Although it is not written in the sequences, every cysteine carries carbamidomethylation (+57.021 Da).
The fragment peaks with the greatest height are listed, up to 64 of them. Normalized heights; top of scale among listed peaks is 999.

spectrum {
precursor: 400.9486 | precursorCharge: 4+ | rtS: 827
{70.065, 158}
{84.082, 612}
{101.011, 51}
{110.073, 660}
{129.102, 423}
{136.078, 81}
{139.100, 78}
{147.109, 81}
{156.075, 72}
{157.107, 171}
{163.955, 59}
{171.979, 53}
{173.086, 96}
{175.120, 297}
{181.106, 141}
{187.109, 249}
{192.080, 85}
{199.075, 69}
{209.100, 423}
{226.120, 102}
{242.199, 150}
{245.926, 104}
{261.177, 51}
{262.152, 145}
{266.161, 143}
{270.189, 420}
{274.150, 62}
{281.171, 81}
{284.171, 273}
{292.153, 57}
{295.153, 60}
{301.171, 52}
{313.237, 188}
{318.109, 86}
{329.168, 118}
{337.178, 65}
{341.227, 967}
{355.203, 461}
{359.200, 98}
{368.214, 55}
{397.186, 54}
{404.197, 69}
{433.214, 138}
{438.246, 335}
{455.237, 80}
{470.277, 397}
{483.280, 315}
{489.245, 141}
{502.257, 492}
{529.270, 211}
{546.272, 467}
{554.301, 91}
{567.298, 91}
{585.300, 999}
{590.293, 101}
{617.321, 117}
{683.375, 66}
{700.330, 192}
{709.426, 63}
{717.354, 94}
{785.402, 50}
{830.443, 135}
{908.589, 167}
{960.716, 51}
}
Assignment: RLAEDDKDGVM[Oxidation]AHK (confidence 99%)
Chemical formula: C65H109N21O24S
Error: -1.4 ppm
Bonds covered: 7 of 13
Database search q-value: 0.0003
Order not fixed by the main ion series: R1-L2, K7-M11, H13-K14
Fragment annotation: 84.082 (imm K-NH3); 110.073 (imm H); 129.102 (y1-H2O+); 242.199 (a2+); 266.161 (y2-H2O+); 270.189 (b2+); 284.171 (y2+); 313.237 (a3+); 341.227 (b3+); 355.203 (y3+); 438.246 (y4-CH4SO+); 470.277 (b4+); 567.298 (b5-H2O+); 585.300 (b5+); 700.330 (b6+)

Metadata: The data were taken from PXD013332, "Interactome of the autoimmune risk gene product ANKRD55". The sample analysed here came from Homo sapiens. Sample details: strain: HEK293; material: cells; genotype: overexpression of FLAG-ANKRD55 isoform 001; extract: total protein extract, FLAG immunoprecipitate; method: nanoLC-MS/MS, LTQ Orbitrap XL, DDA CID. Digest: trypsin. The experiment used CID for fragmentation.